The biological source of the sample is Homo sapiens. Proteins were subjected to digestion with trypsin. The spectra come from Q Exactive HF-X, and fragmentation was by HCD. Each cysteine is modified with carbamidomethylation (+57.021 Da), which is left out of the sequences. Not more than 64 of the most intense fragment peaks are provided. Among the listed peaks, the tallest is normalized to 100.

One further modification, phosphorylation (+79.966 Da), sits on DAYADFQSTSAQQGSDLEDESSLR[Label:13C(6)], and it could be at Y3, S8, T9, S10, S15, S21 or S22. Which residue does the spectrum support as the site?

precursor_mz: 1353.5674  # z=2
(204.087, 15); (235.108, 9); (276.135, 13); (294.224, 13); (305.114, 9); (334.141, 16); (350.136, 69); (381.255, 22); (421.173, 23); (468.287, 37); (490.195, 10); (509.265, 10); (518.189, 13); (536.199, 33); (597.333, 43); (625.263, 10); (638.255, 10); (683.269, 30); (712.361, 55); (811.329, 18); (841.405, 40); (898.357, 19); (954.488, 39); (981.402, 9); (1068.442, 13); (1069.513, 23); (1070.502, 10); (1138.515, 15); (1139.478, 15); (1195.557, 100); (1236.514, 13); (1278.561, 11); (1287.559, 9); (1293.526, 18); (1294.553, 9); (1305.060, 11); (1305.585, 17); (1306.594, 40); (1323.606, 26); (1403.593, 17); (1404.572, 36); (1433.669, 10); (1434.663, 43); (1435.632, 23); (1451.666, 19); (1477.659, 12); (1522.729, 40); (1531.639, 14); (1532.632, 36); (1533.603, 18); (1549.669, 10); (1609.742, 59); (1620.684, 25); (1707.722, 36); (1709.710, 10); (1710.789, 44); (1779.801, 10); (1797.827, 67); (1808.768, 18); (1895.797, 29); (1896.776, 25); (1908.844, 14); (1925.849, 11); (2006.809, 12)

The site is S15: DAYADFQSTSAQQGS[Phospho]DLEDESSLR[Label:13C(6)]. y10 at 1236.514, y11 at 1293.526 and y14 at 1620.684 will fit S15 but will not fit S10. Ion(s) y11 at 1293.526, y14 at 1620.684 and y15 at 1707.722: match for S15, no match for T9. What is seen for y5 at 597.333, y6 at 712.361 and y7 at 841.405 fits S15 and does not fit S21.

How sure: firm
What each peak is: 235.108 = int(AY), 276.135 = int(FQ), 294.224 = y2, 334.141 = int(ADF), 350.136 = b3, 381.255 = y3, 421.173 = b4, 468.287 = y4, 518.189 = b5-18, 536.199 = b5, 597.333 = y5, 683.269 = b6, 712.361 = y6, 811.329 = b7, 841.405 = y7, 898.357 = b8, 954.488 = y8, 981.402 = b9-18, 1068.442 = b10-18, 1069.513 = y9, 1139.478 = b11-18, 1195.557 = y11-98, 1236.514 = y10, 1293.526 = y11, 1323.606 = y12-98, 1403.593 = y12-18, 1404.572 = y12-17, 1451.666 = y13-98, 1522.729 = y14-98, 1531.639 = y13-18, 1532.632 = y13-17, 1549.669 = y13, 1609.742 = y15-98, 1620.684 = y14, 1707.722 = y15, 1710.789 = y16-98, 1797.827 = y17-98, 1808.768 = y16, 1895.797 = y17, 1896.776 = b18-98, 2006.809 = y18-17